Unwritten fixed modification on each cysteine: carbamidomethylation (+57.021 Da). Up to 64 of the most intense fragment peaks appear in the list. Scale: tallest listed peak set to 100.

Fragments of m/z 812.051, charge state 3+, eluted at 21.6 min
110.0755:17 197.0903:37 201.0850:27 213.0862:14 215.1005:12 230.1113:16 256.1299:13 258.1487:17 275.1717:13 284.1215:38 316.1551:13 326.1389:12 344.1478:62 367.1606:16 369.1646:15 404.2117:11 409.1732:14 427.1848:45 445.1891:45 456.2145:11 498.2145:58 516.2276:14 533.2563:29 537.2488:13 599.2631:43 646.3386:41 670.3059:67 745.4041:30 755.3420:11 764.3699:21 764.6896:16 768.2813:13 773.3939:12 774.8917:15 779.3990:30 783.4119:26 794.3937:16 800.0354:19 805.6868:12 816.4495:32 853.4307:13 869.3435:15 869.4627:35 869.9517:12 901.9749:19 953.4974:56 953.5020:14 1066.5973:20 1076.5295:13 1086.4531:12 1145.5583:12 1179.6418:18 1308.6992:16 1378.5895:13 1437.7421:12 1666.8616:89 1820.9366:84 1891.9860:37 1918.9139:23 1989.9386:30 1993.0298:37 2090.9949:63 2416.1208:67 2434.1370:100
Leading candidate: [+42.0106]-TAETAT[+79.9663]ATQEELLHAVLEEQK - tentative, 50% or [+42.0106]-TAET[+79.9663]ATATQEELLHAVLEEQK - tentative, 40% or [+42.0106]-T[+79.9663]AETATATQEELLHAVLEEQK - speculative, 5%
Neutral mass: 2433.131 Da
Ion assignments (first sequence): 2434.1370 precursor, 1666.8616 y14, 1820.9366 y16-H3PO4, 670.3059 b7-H3PO4, 2090.9949 y18, 344.1478 b3, 498.2145 b5-H2O, 427.1848 b4-H2O, 445.1891 b4, 599.2631 b6-H3PO4, 646.3386 y5, 197.0903 b2-H2O, 1891.9860 y17-H3PO4, 1993.0298 y18-H3PO4, 869.4627 y15(2+), 816.4495 y7, 745.4041 y6, 779.3990 precursor-H3PO4(3+), 1989.9386 y17, 533.2563 y4, 201.0850 int AE, 783.4119 y13(2+), 1918.9139 y16, 1066.5973 y9, 258.1487 y2-NH3, 230.1113 int TQ, 1308.6992 y11, 869.3435 b8, 774.8917 y13-NH3(2+), 953.5020 y8, 516.2276 b5, 316.1551 a3, 768.2813 b7, 275.1717 y2, 1437.7421 y12, 215.1005 b2, 326.1389 b3-H2O, 404.2117 y3

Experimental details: The study asks how after-ripening, which reduces grain dormancy, changes phosphosignaling in barley embryos during water imbibition. Freshly harvested and after-ripened half-grains were imbibed for 0, 1, 3 and 10 h, and the phosphoproteomes of the dissected embryos were compared. Sample conditions: organism: Hordeum vulgare; strain: Golden Promise; material: embryo; extract: phosphopeptide enrichment (HAMMOC, titania). Digestion protease: trypsin. The mass spectrometer used for acquisition was TripleTOF 5600.